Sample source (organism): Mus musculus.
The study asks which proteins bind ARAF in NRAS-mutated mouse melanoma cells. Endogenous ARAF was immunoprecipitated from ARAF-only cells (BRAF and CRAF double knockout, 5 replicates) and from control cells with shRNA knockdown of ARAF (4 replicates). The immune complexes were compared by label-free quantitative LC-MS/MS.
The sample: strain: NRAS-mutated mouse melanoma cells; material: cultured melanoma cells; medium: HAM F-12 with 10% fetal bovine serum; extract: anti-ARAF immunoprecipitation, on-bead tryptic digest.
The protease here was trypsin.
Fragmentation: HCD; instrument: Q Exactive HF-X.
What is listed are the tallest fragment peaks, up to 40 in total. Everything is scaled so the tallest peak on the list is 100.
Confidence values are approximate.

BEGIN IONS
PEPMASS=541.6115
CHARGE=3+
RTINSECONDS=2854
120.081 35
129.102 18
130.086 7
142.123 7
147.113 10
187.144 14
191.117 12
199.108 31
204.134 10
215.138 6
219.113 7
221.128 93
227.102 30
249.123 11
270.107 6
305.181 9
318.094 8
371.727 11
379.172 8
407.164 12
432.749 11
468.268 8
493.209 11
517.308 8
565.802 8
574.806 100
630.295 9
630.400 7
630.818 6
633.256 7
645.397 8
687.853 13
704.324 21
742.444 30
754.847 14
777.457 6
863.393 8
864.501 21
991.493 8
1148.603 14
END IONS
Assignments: 120.08 is F immonium | 129.10 is y1-H2O | 130.09 is y1-NH3 | 147.11 is y1 | 199.11 is int PE-CO | 204.13 is y2 | 221.13 is a2 | 227.10 is int PE | 249.12 is b2 | 270.11 is int PGD | 305.18 is y3 | 371.73 is y8^2 | 407.16 is int PGDH | 565.80 is y12-H2O^2 | 574.81 is y12^2 | 630.82 is y13-NH3^2 | 645.40 is y7 | 687.85 is y14^2 | 742.44 is y8 | 1148.60 is y12
ID: TFPEPGDHPGVLATGK, good
Modified residues: none; Chemical formula: C73H111N19O23; Calculated monoisotopic mass: 1621.8100 Da; Share of listed intensity explained: 70%; Cleavages seen: 7 of 15; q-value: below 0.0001; Protein: Uridine-cytidine kinase 1 (Uck1, P52623); Position in protein: 251-266; Measured neutral mass: 1621.813 Da